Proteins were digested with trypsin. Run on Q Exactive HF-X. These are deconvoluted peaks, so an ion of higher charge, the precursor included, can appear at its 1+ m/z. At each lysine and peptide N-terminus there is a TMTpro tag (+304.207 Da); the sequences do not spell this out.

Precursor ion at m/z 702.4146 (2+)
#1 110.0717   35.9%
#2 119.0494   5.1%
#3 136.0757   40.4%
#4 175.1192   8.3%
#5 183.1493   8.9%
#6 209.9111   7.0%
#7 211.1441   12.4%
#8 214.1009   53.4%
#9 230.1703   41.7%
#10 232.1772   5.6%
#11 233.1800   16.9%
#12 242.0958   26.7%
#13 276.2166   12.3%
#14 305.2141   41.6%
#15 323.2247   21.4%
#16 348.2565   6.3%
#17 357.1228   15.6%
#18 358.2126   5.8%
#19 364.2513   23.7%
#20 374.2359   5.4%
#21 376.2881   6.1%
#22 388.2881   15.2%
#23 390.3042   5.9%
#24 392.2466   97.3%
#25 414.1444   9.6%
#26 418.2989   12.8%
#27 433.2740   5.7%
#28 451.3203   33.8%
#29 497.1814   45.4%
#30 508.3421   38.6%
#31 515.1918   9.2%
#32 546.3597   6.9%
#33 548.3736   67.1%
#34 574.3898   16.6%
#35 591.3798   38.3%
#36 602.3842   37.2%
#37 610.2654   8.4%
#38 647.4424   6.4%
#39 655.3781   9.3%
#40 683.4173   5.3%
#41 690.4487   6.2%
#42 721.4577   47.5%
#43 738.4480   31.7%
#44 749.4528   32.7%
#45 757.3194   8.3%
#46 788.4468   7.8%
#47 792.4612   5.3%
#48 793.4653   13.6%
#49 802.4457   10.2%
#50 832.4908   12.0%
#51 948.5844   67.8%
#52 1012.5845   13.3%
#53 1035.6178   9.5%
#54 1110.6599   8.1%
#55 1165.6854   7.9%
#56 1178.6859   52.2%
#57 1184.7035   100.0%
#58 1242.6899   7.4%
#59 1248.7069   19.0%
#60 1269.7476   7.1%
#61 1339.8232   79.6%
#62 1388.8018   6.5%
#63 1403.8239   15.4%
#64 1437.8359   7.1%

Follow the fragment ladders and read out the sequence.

Precursor m/z = 702.4146, charge = 2+, neutral mass = 1402.815 Da.

From a start of water plus a proton (19.018), the y ions read from the C-terminal end:
y1 451.3203: +432.3025 = K(+304.21)
y2 508.3421: +57.0218 = G
y3 655.3781: +147.0360 = M(+15.99)
y4 802.4457: +147.0676 = F
y6 1012.5845: +210.1388 = a gap that fits L/I + P (order open)
Gap from the last y ion to MH+: 391.24 = S with the terminal +304.21

b ions: N-terminus first, starting mass one proton (1.007):
b1 392.2466: +391.2393 = S with the terminal +304.21
b3 602.3842: +210.1376 = a gap that fits L/I + P (order open)
b4 749.4528: +147.0686 = F
What remains between the final b ion and the whole peptide (MH+, less water)? 636.36 = an unresolved gap

Putting the steps together: S[210.1376]FM(+15.99)GK. This is not a full sequence.

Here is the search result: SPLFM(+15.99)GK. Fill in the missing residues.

- PL: calculated 210.137, observed 210.1376
Total: 1402.814 Da calculated, 1402.815 Da from the precursor.

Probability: 0.98
Marked peaks: y1 = 451.32 | y2 = 508.34 | y3 = 655.38 | y4 = 802.45 | y6 = 1012.58 | b1 = 392.25 | b3 = 602.38 | b4 = 749.45 | y3-CH4SO = 591.38 | y4-CH4SO = 738.45 | y6-CH4SO = 948.58 | b5-CH4SO = 832.49 | a1 = 364.25 | a3 = 574.39 | a4 = 721.46 | p = 1403.82 | PLF internal = 358.21 | cleaved tag = 305.21